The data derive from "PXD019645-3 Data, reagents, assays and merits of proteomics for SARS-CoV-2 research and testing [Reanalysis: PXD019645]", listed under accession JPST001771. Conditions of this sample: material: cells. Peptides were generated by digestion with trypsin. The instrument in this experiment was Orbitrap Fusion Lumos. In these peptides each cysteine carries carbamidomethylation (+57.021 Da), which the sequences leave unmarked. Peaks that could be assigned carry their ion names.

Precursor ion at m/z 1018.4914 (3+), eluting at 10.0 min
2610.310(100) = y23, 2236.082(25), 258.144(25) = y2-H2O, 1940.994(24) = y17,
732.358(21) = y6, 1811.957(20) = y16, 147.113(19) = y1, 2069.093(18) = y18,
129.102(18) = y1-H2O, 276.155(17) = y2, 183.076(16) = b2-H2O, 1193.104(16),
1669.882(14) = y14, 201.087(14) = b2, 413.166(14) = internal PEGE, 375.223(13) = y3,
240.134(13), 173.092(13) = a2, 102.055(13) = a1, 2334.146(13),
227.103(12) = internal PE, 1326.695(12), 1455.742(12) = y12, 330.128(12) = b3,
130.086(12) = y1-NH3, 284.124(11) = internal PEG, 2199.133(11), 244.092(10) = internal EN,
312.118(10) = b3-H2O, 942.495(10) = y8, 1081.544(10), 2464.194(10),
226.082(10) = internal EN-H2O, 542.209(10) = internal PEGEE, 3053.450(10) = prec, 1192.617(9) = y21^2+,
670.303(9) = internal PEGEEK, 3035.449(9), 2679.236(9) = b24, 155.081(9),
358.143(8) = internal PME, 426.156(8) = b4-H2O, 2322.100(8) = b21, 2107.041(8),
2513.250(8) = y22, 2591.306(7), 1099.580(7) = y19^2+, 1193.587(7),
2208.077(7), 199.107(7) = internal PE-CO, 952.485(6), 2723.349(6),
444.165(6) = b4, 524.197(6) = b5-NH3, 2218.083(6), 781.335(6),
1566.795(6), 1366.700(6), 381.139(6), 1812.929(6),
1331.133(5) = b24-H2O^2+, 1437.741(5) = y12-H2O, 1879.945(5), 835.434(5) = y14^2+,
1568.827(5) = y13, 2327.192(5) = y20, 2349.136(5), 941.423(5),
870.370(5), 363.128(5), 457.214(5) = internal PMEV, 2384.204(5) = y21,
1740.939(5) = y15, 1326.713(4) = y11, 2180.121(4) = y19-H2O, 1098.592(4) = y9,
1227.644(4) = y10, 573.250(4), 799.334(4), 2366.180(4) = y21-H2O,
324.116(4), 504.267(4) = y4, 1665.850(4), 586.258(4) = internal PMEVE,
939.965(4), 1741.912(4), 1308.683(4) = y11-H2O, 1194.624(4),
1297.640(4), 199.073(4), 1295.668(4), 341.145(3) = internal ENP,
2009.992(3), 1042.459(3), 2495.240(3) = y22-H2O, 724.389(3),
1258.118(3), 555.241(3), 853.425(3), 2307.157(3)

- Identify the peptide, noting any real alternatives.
  EAENPEGEEKEAATLEVERPLPMEVEK
Confidence: 0.99
Alternatives: none

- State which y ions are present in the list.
  y1, y2, y3, y4, y6, y8, y9, y10, y11, y12, y13, y14, y15, y16, y17, y18, y19, y20, y21, y22 and y23.